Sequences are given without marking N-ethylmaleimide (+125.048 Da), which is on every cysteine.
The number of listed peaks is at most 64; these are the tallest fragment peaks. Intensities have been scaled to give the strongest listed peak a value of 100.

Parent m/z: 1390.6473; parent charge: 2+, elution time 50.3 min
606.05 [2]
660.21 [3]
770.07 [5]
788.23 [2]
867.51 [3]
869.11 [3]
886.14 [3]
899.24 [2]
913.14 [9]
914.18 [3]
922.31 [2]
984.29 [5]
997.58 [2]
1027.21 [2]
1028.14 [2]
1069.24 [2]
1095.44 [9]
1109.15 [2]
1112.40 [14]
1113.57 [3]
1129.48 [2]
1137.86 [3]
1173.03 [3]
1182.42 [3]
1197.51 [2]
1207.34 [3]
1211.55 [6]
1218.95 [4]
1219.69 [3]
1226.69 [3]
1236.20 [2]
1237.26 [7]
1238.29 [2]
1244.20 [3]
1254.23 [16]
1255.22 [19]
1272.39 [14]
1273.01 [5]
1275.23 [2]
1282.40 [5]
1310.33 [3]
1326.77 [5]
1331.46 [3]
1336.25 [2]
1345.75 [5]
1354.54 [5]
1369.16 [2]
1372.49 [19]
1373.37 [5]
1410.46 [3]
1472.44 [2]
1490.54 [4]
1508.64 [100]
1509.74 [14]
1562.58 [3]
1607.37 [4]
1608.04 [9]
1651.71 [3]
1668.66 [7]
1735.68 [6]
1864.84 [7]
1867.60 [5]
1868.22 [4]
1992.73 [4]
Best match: EQEEGNTQEQVPEAVQAGPVSEEAPK
Confidence in the match: high
PTMs: none; Elemental formula: C115H182N32O48; Theoretical neutral mass: 2779.2784 Da; Precursor mass error: +0.6 ppm; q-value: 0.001; Observed mass: 2779.280 Da; Residues the ladder does not order: E1-E3, E4-T7, Q10-V11, P12-E13, G18-V20, S21-K26
Peak assignments: 1508.64 is y15, 1255.22 is b11-NH3, 1254.23 is b11-H2O, 1509.74 is y15 13C, 1272.39 is b11, 1112.40 is y11, 913.14 is y9, 1095.44 is y11-NH3 or y21-H2O 2+, 1668.66 is b15, 1864.84 is y18, 1211.55 is y12, 1735.68 is y17, 1867.60 is b17, 770.07 is b7-H2O, 984.29 is y10, 1282.40 is y13, 1992.73 is y19, 1490.54 is y15-H2O, 1651.71 is b15-NH3, 1113.57 is y11 13C, 660.21 is y6, 914.18 is y9 13C, 1027.21 is b9-H2O, 899.24 is b8-NH3, 788.23 is b7, 1197.51 is y23 2+

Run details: Digestion: trypsin. Which instrument and fragmentation? Orbitrap Fusion Lumos and CID. Fragment m/z values are accurate only to about 0.5.